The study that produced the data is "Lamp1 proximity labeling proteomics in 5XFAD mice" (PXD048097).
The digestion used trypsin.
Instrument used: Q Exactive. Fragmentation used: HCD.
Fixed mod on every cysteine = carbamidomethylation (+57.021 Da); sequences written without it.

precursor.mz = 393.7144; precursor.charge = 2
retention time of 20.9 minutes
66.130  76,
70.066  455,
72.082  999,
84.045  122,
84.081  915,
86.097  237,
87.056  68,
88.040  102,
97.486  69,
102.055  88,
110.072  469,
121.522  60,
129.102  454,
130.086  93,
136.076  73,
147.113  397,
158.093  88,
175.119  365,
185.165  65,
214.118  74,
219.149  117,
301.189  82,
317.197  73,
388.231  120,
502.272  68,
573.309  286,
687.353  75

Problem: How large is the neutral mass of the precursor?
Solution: Result 785.414 Da; calc: (m/z − 1.00728) × 2.

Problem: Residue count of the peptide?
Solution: It contains 8 residues.

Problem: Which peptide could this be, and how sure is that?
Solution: VNANAAAR, 99%

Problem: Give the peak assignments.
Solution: [(72.082, "immonium V"), (87.056, "immonium N"), (158.093, "y1-17"), (175.119, "y1"), (214.118, "b2"), (317.197, "y3"), (388.231, "y4"), (502.272, "y5"), (573.309, "y6"), (687.353, "y7")]